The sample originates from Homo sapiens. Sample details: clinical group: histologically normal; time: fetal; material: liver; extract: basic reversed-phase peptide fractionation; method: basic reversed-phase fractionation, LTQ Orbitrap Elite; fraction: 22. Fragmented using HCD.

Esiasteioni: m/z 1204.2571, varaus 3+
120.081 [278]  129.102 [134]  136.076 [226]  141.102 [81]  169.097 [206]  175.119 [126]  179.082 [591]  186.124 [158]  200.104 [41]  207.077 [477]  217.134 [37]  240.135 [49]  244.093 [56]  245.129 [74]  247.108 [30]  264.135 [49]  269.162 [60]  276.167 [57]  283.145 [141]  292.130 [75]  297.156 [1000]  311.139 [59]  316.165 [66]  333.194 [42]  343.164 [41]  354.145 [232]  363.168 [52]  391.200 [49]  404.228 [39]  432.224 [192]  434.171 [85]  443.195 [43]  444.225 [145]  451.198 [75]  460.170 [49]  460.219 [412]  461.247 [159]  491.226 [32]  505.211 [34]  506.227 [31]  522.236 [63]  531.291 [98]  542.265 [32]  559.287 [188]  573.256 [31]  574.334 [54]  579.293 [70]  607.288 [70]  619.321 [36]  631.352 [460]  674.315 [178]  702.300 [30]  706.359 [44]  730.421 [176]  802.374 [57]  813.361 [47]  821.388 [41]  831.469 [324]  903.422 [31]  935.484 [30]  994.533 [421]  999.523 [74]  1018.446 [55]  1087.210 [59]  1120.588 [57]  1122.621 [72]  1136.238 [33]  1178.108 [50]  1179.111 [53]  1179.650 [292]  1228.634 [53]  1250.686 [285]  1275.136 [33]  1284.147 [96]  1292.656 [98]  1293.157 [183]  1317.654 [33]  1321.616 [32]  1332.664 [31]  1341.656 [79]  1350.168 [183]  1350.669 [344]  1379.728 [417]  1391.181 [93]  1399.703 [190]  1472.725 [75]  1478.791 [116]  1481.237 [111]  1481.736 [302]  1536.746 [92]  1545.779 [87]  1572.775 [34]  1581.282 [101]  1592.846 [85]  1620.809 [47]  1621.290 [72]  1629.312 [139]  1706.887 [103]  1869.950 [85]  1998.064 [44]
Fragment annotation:
| m/z | ion |
|---|---|
| 120.081 | imm F |
| 136.076 | imm Y |
| 141.102 | internal-PA-28 |
| 169.097 | internal-PA |
| 175.119 | y1 |
| 179.082 | a1 |
| 186.124 | internal-GK |
| 200.104 | internal-AQ |
| 207.077 | b1 |
| 217.134 | internal-FP-28 |
| 244.093 | internal-DQ |
| 245.129 | internal-FP |
| 264.135 | internal-QY-28 |
| 276.167 | y2 |
| 292.130 | internal-QY |
| 297.156 | internal-PAQ |
| 316.165 | internal-FPA |
| 343.164 | internal-VDQ |
| 354.145 | b2 |
| 363.168 | internal-AQY |
| 391.200 | internal-QYV |
| 404.228 | y3 |
| 444.225 | y4-17 |
| 451.198 | b3 |
| 460.170 | internal-DQTD |
| 460.219 | internal-PAQY |
| 461.247 | y4 |
| 491.226 | internal-YNNV |
| 506.227 | internal-QYVD |
| 522.236 | b4 |
| 559.287 | internal-PAQYV |
| 574.334 | y5 |
| 631.352 | y6 |
| 674.315 | internal-PAQYVD |
| 730.421 | y7 |
| 813.361 | b6 |
| 831.469 | y8 |
| 935.484 | y17^2 |
| 994.533 | y9 |
| 999.523 | y18^2 |
| 1120.588 | y20^2 |
| 1122.621 | y10 |
| 1178.108 | y21^2 |
| 1179.650 | y11 |
| 1228.634 | y22^2 |
| 1250.686 | y12 |
| 1284.147 | y23-17^2 |
| 1292.656 | y23^2 |
| 1293.157 | y23^2 isotope |
| 1341.656 | y24-17^2 |
| 1350.168 | y24^2 |
| 1350.669 | y24^2 isotope |
| 1379.728 | y13 |
| 1391.181 | y25-17^2 |
| 1399.703 | y25^2 |
| 1472.725 | y26-17^2 |
| 1478.791 | y14 |
| 1481.237 | y26^2 |
| 1481.736 | y26^2 isotope |
| 1536.746 | y27-17^2 |
| 1592.846 | y15 |
| 1620.809 | y29-17^2 |
| 1629.312 | y29^2 |
| 1706.887 | y16 |
| 1869.950 | y17 |
Candidate: (+43.01)-YFPAQYVDQTDLEKYNNVEAGKYTVGLGQTR (99%)
Mods: carbamylation on the N-terminus | Formula: C161H240N42O53 | Monoisotopic mass: 3609.7376 Da | Error: +3.3 ppm | Matched intensity: 84% | Organism: Homo sapiens | Measured neutral mass: 3609.749 Da